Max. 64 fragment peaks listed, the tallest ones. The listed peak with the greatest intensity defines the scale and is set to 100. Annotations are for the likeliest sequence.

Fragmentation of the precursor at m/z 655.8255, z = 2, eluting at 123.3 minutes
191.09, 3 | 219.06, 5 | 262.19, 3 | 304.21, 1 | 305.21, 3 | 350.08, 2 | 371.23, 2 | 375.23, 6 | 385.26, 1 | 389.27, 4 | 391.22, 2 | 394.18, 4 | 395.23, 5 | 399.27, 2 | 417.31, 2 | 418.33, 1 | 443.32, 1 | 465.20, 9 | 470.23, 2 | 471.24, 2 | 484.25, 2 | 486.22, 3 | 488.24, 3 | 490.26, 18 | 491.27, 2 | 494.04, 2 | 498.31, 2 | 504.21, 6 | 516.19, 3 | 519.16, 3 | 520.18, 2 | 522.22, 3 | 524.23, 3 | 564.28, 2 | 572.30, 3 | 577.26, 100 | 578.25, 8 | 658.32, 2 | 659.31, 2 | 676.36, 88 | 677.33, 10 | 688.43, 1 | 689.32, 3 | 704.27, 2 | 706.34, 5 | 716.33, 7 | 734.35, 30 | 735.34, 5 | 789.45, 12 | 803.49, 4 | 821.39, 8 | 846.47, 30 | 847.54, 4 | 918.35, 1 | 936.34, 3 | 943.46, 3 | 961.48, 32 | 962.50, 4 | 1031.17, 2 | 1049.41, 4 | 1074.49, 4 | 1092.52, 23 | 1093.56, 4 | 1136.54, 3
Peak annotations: y2 (262.19), y3 (375.23), y4 (490.26), y5 (577.26), y6 (676.36), y7 (789.45), y7(2+) (395.23), y8 (846.47), y9 (961.48), y10 (1092.52), b2 (219.06), b3 (350.08), b4 (465.20), b5 (522.22), b7 (734.35), b8 (821.39), b9 (936.34), b10 (1049.41), b11 (1136.54), y6-H2O (658.32), y9-H2O (943.46), y10-H2O (1074.49), b5-H2O (504.21), b7-H2O (716.33), b8-H2O (803.49), b9-H2O (918.35), a2 (191.09), a7 (706.34), y4+i (491.27), y5+i (578.25), y6+i (677.33), b7+i (735.34), y8+i (847.54), y9+i (962.50), y10+i (1093.56)
Sequence: AFMDGLVSDLSR
Reliability: 99%
Modifications: none
Formula: C56H91N15O19S
Monoisotopic mass: 1309.6336 Da
Precursor mass error: +2.1 ppm
Matched intensity: 88%
Bond coverage: 10 of 11
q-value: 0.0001
Taxon: Bdellovibrio bacteriovorus
Observed mass: 1309.636 Da
Residues whose order the peaks leave open: A1-F2

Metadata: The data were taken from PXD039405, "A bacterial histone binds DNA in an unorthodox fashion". Sample conditions: organism: Bdellovibrio bacteriovorus; material: cells; extract: sucrose gradient top fraction (soluble cytosolic proteins); method: LTQ Orbitrap Velos, CID, 120 min stepped gradient. The proteins were cleaved with trypsin. Ion dissociation was performed by CID. Fragment masses are of low resolution, good to about 0.5 m/z.